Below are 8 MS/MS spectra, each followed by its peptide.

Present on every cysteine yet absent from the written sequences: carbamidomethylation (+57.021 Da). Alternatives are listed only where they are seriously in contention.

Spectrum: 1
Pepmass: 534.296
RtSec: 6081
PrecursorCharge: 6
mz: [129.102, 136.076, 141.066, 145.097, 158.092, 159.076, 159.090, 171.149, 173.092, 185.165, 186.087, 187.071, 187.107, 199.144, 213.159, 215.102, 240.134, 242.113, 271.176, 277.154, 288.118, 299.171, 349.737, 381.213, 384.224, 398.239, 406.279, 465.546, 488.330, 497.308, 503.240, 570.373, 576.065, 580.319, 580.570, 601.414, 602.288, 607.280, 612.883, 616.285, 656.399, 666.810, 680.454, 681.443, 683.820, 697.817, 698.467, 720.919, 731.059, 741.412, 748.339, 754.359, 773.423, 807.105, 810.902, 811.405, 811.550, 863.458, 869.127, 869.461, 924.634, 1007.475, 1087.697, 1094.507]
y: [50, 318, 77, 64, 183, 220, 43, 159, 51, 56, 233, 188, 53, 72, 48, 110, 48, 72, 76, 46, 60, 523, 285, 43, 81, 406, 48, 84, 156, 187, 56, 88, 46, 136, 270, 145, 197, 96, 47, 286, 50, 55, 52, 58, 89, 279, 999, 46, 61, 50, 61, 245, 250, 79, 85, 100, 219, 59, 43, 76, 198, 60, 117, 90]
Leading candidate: NAIVVVDATPFRQWYESHYLLPLGRKK - almost certain, 99%
Fragment annotation:
y1-H2O 129.102
imm Y 136.076
internal-AT-CO 145.097
a2 158.092
internal-DA-CO 159.076
imm W 159.090
internal-VV-CO 171.149
internal-AT 173.092
internal-IV-CO 185.165
b2 186.087
internal-DA 187.071
internal-VD-CO 187.107
internal-VV 199.144
internal-IV 213.159
internal-VD 215.102
a3 271.176
internal-YL 277.154
internal-DAT 288.118
b3 299.171
y6²⁺ 349.737
b4-NH3 381.213
b4 398.239
y7²⁺ 406.279
y4 488.330
b5 497.308
y5 601.414
y10²⁺ 612.883
y11²⁺ 656.399
y6-NH3 681.443
y6 698.467
y12²⁺ 720.919
y18³⁺ 773.423
y19³⁺ 807.105
y7 811.550
y21³⁺ 869.127
y21³⁺ isotope 869.461
y8 924.634
y9 1087.697

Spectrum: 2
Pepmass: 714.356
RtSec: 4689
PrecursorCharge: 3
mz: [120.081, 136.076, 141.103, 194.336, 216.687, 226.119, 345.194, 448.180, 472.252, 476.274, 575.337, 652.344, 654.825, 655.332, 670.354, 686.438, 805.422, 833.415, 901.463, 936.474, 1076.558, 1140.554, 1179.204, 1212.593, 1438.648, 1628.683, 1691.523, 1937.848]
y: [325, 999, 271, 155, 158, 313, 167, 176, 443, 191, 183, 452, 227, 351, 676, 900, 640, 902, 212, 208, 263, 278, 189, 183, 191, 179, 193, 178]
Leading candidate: VRTDPTYPAGFM(+15.99)DVVSIEK - highly likely, 90%
Protein's organism: Trichoplusia ni
Fragment annotation:
b2-NH3²⁺ 120.081
imm Y 136.076
internal-PAG 226.119
b4 472.252
y4 476.274
y5 575.337
b6-H2O 652.344
y12²⁺ 654.825
y12²⁺ isotope 655.332
b6 670.354
a7 805.422
b7 833.415
y8 936.474
y10-CH4SO 1076.558
y10 1140.554

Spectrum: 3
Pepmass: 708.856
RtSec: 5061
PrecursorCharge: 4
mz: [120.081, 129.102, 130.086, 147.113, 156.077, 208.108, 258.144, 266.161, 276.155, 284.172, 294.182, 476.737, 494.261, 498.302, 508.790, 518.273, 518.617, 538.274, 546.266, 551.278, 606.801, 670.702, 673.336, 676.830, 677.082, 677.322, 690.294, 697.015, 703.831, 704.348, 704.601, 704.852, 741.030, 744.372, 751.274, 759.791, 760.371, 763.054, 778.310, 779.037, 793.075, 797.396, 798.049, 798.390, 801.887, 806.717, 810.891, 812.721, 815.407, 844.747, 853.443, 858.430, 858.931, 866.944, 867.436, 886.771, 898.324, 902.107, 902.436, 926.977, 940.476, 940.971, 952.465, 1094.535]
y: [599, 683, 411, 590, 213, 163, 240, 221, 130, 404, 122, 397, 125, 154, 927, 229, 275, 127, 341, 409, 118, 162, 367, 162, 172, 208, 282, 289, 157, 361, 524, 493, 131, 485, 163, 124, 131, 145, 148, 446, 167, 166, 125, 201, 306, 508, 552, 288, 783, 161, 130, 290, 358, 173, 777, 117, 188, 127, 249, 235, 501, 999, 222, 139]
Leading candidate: (-17.03)-QPSLHMSAAAASRDITLFHAMDTLHK - highly likely, 90%
Protein's organism: Trichoplusia ni
Fragment annotation:
imm F 120.081
y1-H2O 129.102
y1-NH3 130.086
y1 147.113
y2-H2O 266.161
y2 284.172
y8²⁺ 476.737
y4 498.302
a5 518.273
b5 546.266
b19³⁺ 673.336
b20³⁺ 697.015
b14²⁺ 703.831
prec-H2O⁴⁺ 704.348
prec-NH3⁴⁺ 704.601
prec-NH3⁴⁺ isotope 704.852
y6 744.372
b15²⁺ 760.371
y21³⁺ 763.054
b22³⁺ 779.037
y7-H2O 797.396
y7-NH3 798.390
b16-H2O²⁺ 801.887
b16²⁺ 810.891
b23³⁺ 812.721
y7 815.407
b17-H2O²⁺ 858.430
b17-NH3²⁺ 858.931
b17²⁺ 867.436
b18²⁺ 940.971
y8 952.465

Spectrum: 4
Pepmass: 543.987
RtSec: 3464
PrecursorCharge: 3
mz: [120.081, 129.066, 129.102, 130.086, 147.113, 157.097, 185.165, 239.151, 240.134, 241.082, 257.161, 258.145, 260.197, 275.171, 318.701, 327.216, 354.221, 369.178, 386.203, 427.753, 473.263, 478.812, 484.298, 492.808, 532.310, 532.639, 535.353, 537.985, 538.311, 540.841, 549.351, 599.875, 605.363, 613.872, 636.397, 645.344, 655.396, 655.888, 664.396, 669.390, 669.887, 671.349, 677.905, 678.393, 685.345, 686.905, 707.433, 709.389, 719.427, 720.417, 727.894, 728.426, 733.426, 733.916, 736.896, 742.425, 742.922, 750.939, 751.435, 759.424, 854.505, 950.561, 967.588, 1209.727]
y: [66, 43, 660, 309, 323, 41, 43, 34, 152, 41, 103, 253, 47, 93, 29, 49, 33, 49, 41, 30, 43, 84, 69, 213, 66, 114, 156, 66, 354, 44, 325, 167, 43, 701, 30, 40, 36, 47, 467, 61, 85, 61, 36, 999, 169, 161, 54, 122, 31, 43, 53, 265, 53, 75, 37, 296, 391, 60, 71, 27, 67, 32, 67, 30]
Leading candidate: QRIVRAFLIEEQK - almost certain, 99%
Protein's organism: Trichoplusia ni
Fragment annotation:
imm F 120.081
y1-H2O 129.102
y1-NH3 130.086
y1 147.113
y2-H2O 257.161
y2-NH3 258.145
y2 275.171
b5-NH3²⁺ 318.701
b5²⁺ 327.216
b6-NH3²⁺ 354.221
y3-H2O 386.203
b7-NH3²⁺ 427.753
b8-NH3²⁺ 484.298
b8²⁺ 492.808
prec-H2O³⁺ 537.985
prec-NH3³⁺ 538.311
b9-NH3²⁺ 540.841
b9²⁺ 549.351
b10-NH3²⁺ 605.363
b10²⁺ 613.872
b5-NH3 636.397
y11-H2O²⁺ 664.396
b11-H2O²⁺ 669.390
b11-H2O²⁺ isotope 669.887
b11²⁺ 678.393
b6-NH3 707.433
b12-NH3²⁺ 733.916
b12²⁺ 742.425
b12²⁺ isotope 742.922
y6 759.424
b7-NH3 854.505
b8-NH3 967.588

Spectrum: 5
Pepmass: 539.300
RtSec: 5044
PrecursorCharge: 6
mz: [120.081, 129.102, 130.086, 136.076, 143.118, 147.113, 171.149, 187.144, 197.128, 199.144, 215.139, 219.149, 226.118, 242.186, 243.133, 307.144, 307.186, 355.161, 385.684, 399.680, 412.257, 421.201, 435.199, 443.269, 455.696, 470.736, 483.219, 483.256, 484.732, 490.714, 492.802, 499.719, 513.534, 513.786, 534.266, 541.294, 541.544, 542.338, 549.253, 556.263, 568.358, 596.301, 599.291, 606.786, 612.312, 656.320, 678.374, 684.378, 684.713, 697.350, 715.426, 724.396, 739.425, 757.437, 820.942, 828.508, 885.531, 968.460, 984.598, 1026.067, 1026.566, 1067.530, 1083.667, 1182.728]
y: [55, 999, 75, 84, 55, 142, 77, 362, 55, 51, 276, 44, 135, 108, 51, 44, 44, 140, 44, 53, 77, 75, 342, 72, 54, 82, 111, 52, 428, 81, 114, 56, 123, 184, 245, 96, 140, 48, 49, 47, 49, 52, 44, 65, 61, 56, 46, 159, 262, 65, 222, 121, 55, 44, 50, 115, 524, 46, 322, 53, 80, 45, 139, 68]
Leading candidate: LKPQEQLTLEPYERDHAVVVGIFRPPAK - highly likely, 90%
Protein's organism: Trichoplusia ni
Fragment annotation:
imm F 120.081
y1-H2O 129.102
y1-NH3 130.086
imm Y 136.076
y1 147.113
b2 242.186
internal-PQE 355.161
y4 412.257
y8²⁺ 443.269
internal-PQEQ 483.219
internal-KPQE 483.256
y9²⁺ 492.802
y10²⁺ 542.338
y5 568.358
internal-PQEQL 596.301
y18³⁺ 684.378
y18³⁺ isotope 684.713
internal-PQEQLT 697.350
y6 715.426
b6 724.396
y7 828.508
y8 885.531
y9 984.598
y18²⁺ 1026.067
y18²⁺ isotope 1026.566
y10 1083.667
y11 1182.728

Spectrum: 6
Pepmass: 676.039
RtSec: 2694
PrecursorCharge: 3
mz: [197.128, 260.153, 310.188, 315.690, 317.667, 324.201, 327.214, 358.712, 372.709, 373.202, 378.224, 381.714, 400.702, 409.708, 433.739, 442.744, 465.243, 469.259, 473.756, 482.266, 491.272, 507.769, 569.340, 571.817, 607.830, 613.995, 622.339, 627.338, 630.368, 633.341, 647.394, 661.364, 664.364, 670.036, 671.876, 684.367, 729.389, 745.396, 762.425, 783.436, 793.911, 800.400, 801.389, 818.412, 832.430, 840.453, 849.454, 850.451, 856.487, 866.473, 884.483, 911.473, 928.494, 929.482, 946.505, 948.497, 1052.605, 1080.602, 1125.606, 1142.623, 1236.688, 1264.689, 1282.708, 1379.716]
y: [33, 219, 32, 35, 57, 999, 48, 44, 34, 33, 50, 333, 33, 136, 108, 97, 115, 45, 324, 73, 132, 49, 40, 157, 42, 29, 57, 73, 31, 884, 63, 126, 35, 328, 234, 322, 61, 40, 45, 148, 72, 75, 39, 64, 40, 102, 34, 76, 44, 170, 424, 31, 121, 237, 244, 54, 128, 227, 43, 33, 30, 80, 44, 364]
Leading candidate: IGRIEDVTPVPSDSTRRK - almost certain, 99%
Protein's organism: Trichoplusia ni
Fragment annotation:
internal-PV 197.128
b3-NH3 310.188
y5-NH3²⁺ 315.690
y5²⁺ 324.201
b3 327.214
y6-H2O²⁺ 372.709
y6-NH3²⁺ 373.202
y6²⁺ 381.714
b8-H2O²⁺ 433.739
b8²⁺ 442.744
y8-NH3²⁺ 465.243
y8²⁺ 473.756
b9-H2O²⁺ 482.266
b9²⁺ 491.272
b5 569.340
y10²⁺ 571.817
y11²⁺ 622.339
y5-NH3 630.368
y5 647.394
prec-H2O³⁺ 670.036
y12²⁺ 671.876
b6 684.367
y13²⁺ 729.389
y6-NH3 745.396
y6 762.425
b7 783.436
y14²⁺ 793.911
y7-NH3 832.430
y7 849.454
y15²⁺ 850.451
a8 856.487
b8-H2O 866.473
b8 884.483
y16²⁺ 928.494
y8-NH3 929.482
y8 946.505
y17-NH3²⁺ 948.497
a10 1052.605
b10 1080.602
y10-NH3 1125.606
y10 1142.623
a12 1236.688
b12 1264.689
b13 1379.716

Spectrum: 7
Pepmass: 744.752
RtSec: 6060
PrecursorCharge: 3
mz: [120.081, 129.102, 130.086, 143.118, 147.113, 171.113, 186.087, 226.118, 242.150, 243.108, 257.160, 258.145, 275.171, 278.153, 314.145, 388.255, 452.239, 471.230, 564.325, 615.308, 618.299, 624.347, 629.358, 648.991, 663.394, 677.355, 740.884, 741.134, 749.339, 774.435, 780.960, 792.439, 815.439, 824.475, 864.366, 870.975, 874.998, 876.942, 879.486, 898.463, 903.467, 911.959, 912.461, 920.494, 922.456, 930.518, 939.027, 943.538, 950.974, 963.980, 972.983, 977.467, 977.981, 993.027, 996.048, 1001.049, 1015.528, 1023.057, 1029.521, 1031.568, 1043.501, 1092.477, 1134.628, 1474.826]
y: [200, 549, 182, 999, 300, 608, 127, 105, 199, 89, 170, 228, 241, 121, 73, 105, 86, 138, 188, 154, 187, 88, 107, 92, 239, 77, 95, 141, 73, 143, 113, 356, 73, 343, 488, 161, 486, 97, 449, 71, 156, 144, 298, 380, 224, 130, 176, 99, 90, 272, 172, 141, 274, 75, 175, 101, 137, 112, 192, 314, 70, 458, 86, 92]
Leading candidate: AVANQTSATFLRVVGSELIQK - almost certain, 99%
Fragment annotation:
imm F 120.081
y1-H2O 129.102
y1-NH3 130.086
a2 143.118
y1 147.113
b2 171.113
b3 242.150
y2-H2O 257.160
y2-NH3 258.145
y2 275.171
internal-ANQ 314.145
y3 388.255
y7 774.435
y14²⁺ 780.960
y15²⁺ 824.475
y16²⁺ 874.998
y17-NH3²⁺ 930.518
y17²⁺ 939.027
y18²⁺ 996.048
y19-NH3²⁺ 1023.057
y19²⁺ 1031.568

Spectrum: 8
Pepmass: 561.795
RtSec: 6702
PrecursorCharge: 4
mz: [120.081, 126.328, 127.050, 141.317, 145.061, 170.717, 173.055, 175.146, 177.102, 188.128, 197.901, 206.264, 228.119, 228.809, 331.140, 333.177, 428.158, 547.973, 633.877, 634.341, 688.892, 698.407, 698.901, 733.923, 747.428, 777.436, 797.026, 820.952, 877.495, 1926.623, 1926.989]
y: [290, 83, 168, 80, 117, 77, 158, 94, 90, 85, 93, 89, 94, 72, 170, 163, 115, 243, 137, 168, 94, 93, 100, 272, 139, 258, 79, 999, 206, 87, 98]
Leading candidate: DGNGFISSAELRHLLSTLGEK - almost certain, 99%
Protein's organism: Trichoplusia ni
Fragment annotation:
imm F 120.081
a2 145.061
b2 173.055
y3 333.177
y11²⁺ 633.877
y6 634.341
y12²⁺ 698.407
y13²⁺ 733.923
y7 747.428
y14²⁺ 777.436
y15²⁺ 820.952
y16²⁺ 877.495

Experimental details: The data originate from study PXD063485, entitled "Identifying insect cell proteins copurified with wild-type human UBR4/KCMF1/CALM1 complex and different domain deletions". The sample was sourced from Trichoplusia ni. Sample details: strain: High Five cells; material: purified recombinant human UBR4/KCMF1/CALM1 complex with copurified insect proteins; extract: HisTrap affinity and size-exclusion purification. The digestion used trypsin. The spectra come from Orbitrap Exploris 480, and fragmentation was by HCD.